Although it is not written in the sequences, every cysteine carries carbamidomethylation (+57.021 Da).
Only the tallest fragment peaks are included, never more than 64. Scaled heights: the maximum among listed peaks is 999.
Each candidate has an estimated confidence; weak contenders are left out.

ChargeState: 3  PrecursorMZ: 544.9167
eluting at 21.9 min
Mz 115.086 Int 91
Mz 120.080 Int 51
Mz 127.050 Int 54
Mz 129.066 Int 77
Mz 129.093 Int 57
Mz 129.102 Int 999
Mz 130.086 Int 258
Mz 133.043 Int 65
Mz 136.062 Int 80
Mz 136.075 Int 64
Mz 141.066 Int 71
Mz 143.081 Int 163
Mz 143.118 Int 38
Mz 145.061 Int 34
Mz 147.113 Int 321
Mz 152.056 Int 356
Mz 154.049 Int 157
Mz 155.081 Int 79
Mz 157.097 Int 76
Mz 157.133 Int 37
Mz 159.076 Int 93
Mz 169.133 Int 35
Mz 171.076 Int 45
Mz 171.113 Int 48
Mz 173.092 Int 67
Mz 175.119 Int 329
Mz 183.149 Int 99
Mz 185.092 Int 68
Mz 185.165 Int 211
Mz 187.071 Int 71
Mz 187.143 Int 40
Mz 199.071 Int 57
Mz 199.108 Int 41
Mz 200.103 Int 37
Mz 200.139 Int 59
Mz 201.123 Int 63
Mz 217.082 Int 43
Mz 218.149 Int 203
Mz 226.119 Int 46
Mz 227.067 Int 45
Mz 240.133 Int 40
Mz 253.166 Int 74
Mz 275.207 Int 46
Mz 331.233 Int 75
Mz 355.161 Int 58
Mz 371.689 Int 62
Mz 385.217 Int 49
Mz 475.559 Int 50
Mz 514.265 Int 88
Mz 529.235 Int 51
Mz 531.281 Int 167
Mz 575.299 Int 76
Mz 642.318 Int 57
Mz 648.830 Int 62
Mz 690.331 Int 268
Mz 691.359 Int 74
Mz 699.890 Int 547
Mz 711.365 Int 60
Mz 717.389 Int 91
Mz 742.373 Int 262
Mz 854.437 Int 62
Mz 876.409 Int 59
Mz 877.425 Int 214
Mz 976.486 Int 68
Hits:
1) IRDEQDGEDDELAK, probability 99%
Calculated monoisotopic mass: 1631.7275 Da | Intensity explained: 35% | Cleavages seen: 8 of 13 | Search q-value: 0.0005 | Neutral mass: 1631.728 Da | Order not shown by the fragments: I1-D3, D6-E8, D10-E11
Explained peaks:
m/z 129.10: y1-H2O
m/z 147.11: y1
m/z 690.33: y6
m/z 130.09: y1-NH3
m/z 218.15: y2
m/z 514.27: b4
m/z 575.30: y5
m/z 331.23: y3
m/z 253.17: b2-NH3
m/z 201.12: y2-NH3
m/z 200.14: y2-H2O
m/z 642.32: b5
m/z 529.24: internal RDEQ
m/z 385.22: b3

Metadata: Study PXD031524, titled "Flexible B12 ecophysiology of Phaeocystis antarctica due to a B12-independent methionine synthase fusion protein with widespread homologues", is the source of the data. The origin of the sample is Phaeocystis antarctica. The proteins had been digested by trypsin. Spectra were acquired on Q Exactive.